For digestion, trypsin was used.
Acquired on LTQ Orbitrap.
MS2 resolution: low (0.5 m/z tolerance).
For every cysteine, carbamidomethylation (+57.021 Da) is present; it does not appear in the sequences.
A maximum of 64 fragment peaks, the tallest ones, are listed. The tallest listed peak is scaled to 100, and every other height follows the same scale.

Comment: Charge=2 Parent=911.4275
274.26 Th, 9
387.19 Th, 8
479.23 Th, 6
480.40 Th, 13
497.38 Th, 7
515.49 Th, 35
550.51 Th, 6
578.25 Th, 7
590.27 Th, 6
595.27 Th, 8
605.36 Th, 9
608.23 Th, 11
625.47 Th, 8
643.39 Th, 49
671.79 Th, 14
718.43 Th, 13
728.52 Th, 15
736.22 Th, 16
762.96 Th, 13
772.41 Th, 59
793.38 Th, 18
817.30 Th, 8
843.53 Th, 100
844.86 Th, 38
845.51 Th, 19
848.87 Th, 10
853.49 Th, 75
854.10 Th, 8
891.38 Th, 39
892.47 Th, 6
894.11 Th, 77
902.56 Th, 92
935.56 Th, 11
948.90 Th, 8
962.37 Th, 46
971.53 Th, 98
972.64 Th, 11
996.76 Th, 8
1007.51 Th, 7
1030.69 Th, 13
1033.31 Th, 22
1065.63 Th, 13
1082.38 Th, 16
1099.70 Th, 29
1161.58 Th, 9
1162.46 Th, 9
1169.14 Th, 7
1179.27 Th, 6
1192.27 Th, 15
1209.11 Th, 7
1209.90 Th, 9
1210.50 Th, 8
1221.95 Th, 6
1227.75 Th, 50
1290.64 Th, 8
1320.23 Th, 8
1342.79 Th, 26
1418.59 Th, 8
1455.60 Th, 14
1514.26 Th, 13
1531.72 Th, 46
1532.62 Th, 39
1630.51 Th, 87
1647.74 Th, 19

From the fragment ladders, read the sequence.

Precursor neutral mass is 1820.840 Da (m/z 911.4275, charge state 2+).

Reading the y ions from the C-terminus, with water plus a proton (19.018) as the start:
y2 274.26: +255.24 = maybe R + V; order not shown
y3 387.19: +112.93 = L/I
y4 515.49: +128.30 = K/Q
y5 643.39: +127.90 = K/Q
y6 772.41: +129.02 = E
y7 843.53: +71.12 = A
y? 971.53: +128.00 = maybe K/Q, or A + G; order not shown
y? 1099.70: +128.17 = K/Q
y? 1227.75: +128.05 = K/Q
y? 1342.79: +115.04 = D
y? 1455.60: +112.81 = L/I
The gap from the last y ion to the whole peptide (MH+) is 366.25, which corresponds to a gap that this step does not resolve

For the b series, read from the N-terminus and start from a proton (1.007):
b? 480.40: +479.39 = a gap that this step does not resolve
b? 595.27: +114.87 = D
b? 1647.74: +1052.47 = a gap that this step does not resolve
What remains between the final b ion and the whole peptide (MH+, less water)? 156.10 = R

Joining the ladders at b 1647.74 and y 274.26: 99.14 = V

That gives <gap 366.25>LD(K/Q)(K/Q)<gap 128.00>AE(K/Q)(K/Q)LVR; these steps do not settle the rest. Read L as L or I.

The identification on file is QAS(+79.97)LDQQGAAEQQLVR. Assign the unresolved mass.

Gap 366.25 -> QAS(+79.97) (366.094)
Gap 128.00 -> GA (128.059)
Peptide mass: 1820.842 Da (calculated).

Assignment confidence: 99%
What each peak is:
y2: 274.26
y3: 387.19
y4: 515.49
y5: 643.39
y6: 772.41
y7: 843.53
y9: 971.53
y10: 1099.70
y10++: 550.51
y11: 1227.75
y12: 1342.79
y12++: 671.79
y13: 1455.60
y13++: 728.52
b4: 480.40
b5: 595.27
b15: 1647.74
y11-NH3: 1210.50
y14-H3PO4++: 762.96
b5-NH3: 578.25
b8-NH3: 891.38
b9-NH3: 962.37
b11-H2O: 1161.58
b12-NH3: 1290.64
b13-NH3: 1418.59
b14-NH3: 1531.72
precursor-H2O++: 902.56
b8-NH3 13C: 892.47
y9 13C: 972.64
b14-NH3 13C: 1532.62